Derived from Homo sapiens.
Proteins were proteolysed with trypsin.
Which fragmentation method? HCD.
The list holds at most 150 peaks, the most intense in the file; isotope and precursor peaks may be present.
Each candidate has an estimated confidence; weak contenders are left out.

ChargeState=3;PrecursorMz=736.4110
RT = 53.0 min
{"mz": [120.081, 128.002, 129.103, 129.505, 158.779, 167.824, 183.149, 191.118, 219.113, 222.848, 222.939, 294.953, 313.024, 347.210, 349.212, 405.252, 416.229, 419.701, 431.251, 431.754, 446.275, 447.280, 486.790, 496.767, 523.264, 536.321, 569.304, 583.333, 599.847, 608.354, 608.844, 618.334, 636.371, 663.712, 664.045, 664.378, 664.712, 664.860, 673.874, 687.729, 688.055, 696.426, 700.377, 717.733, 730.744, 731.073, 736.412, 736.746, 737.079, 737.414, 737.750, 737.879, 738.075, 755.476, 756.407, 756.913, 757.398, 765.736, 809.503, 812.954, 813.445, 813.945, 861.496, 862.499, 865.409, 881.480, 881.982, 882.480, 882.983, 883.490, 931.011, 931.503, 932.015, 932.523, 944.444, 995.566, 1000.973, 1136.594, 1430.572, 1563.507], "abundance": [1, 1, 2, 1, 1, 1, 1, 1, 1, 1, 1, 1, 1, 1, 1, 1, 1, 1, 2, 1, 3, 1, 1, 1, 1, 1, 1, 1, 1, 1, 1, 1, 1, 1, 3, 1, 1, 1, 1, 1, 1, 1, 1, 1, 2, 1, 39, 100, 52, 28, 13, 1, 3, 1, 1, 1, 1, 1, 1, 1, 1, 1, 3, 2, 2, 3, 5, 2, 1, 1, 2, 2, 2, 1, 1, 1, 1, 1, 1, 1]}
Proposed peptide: FAKVHILYVGSMPLKNSFR [0.99]
Theoretical neutral mass: 2206.2085 Da; Mass error: +1.2 ppm; Bonds covered: 11 of 18; Observed mass: 2206.211 Da; Order taken from the database: F1-A2, G10-S11, P13-K15, N16-R19
Peak annotations:
m/z 120.08: imm F
m/z 191.12: a2
m/z 219.11: b2
m/z 347.21: b3
m/z 405.25: b7++
m/z 431.25: y7++
m/z 431.75: y7++ isotope
m/z 446.28: b4
m/z 447.28: b4 isotope
m/z 486.79: b8++
m/z 496.77: y8++
m/z 523.26: y4
m/z 536.32: b9++
m/z 583.33: b5
m/z 599.85: b11-NH3++
m/z 608.35: b11++
m/z 618.33: y11++
m/z 663.71: y17+++
m/z 664.86: b12-H2O++
m/z 673.87: b12++
m/z 696.43: b6
m/z 730.74: precursor-NH3+++
m/z 731.07: precursor-NH3+++ isotope
m/z 736.41: precursor+++
m/z 736.75: precursor+++ isotope
m/z 737.08: precursor+++ 2nd isotope
m/z 737.41: precursor+++ 3rd isotope
m/z 756.41: y13++
m/z 809.50: b7
m/z 812.95: y14++
m/z 861.50: y7
m/z 862.50: y7 isotope
m/z 881.48: y15++
m/z 881.98: y15++ isotope
m/z 882.48: y15++ 2nd isotope
m/z 882.98: y15++ 3rd isotope
m/z 931.01: y16++
m/z 1136.59: y10